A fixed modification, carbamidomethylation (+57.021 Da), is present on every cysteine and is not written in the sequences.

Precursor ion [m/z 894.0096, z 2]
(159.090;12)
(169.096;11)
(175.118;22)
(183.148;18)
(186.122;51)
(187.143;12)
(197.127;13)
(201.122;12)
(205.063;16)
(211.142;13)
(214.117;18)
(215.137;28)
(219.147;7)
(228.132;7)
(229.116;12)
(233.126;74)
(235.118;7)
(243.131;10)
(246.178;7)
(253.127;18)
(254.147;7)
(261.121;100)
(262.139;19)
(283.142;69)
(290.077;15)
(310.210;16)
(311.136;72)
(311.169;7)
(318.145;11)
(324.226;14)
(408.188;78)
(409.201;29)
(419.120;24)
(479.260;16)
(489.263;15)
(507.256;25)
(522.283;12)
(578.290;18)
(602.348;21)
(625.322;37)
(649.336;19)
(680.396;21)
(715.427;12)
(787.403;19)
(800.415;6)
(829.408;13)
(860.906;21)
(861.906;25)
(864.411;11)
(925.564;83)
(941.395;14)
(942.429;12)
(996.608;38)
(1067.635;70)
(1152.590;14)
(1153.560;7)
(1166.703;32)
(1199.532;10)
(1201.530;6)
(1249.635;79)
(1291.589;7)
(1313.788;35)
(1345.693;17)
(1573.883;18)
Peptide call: NVPYFVAAPLLIQDVK
ID confidence: 99%
Chemical formula: C86H135N19O22
Calculated mass: 1786.0029 Da
Error: +1.0 ppm
Intensity explained: 34%
Bonds covered: 10 of 15
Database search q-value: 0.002
Precursor neutral mass: 1786.005 Da
Residues whose order the peaks leave open: N1-V2, Y4-F5, P9-L10, Q13-D14, V15-K16
Annotation: 186.12: a2, 214.12: b2, 246.18: y2, 311.17: b3, 324.23: int(PLL), 408.19: int(PYF), 489.26: y4, 507.26: int(VPYF), 578.29: int(PYFVA), 602.35: y5, 680.40: int(PLLIQD), 715.43: y6, 925.56: y8, 996.61: y9, 1067.64: y10, 1166.70: y11, 1573.88: y14

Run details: enzyme=trypsin. Instrument: Q Exactive.